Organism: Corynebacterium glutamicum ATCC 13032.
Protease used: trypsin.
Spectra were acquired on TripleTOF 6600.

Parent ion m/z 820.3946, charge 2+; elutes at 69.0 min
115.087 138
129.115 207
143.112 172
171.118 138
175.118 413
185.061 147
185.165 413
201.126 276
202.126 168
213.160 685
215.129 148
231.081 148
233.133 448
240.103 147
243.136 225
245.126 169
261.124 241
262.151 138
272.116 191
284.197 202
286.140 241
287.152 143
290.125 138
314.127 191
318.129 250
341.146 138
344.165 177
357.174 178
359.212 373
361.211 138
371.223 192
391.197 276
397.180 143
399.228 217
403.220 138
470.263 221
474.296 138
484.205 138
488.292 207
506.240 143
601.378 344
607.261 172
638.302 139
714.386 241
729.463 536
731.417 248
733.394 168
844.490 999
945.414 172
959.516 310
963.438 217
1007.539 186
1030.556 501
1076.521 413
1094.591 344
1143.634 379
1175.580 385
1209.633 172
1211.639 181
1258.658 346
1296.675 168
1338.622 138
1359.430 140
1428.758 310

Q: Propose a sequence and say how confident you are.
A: IDDSDSYIQEIVSR
Certainty: 0.99
Other possibilities: none in contention

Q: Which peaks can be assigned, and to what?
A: 175.118 [y1], 201.126 [a2], 245.126 [y2-NH3], 262.151 [y2], 470.263 [QEIV internal], 474.296 [y4], 714.386 [y6-NH3], 731.417 [y6], 844.490 [y7], 1007.539 [y8], 1094.591 [y9], 1209.633 [y10]
Probable second peptide in the scan: VIAVDIADDKLELAR [z=2] - 213.160 [b2], 284.197 [b3], 729.463 [y6], 959.516 [y8], 1030.556 [y9], 1143.634 [y10], 1258.658 [y11]